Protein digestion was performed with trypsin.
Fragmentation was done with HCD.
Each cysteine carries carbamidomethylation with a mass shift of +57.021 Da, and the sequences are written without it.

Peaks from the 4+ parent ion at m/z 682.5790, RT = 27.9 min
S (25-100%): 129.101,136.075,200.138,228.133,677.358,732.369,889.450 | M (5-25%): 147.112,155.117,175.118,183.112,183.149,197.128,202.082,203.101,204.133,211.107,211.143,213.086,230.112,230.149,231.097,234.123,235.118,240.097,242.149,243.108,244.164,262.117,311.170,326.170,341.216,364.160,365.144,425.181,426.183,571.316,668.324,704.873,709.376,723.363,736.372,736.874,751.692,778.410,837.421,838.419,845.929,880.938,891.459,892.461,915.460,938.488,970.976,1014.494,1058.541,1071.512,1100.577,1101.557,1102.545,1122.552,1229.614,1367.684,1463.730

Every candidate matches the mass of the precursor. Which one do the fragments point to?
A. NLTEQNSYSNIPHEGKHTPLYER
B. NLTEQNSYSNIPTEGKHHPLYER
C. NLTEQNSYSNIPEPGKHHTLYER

Option A.

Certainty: 0.99
Peak labels: {"imm Y": 136.075, "y1+": 175.118, "int IP-CO": 183.149, "a2+": 200.138, "int NS": 202.082, "int TE-CO": 203.101, "b2-NH3+": 211.107, "int IP": 211.143, "int TE-H2O": 213.086, "b2+": 228.133, "int TE": 231.097, "int PH": 235.118, "int QN": 243.108, "b3-H2O+": 311.170, "int PHE": 364.160, "int NSY": 365.144, "y5+": 677.358, "y12-H2O++": 723.363, "y12++": 732.369, "y6+": 778.410, "y14-NH3++": 837.421, "y14++": 845.929, "y15-NH3++": 880.938, "y15++": 889.450, "y7+": 915.460, "y16++": 970.976, "y17++": 1014.494, "y18++": 1071.512, "y9+": 1100.577, "y10+": 1229.614, "y12+": 1463.730}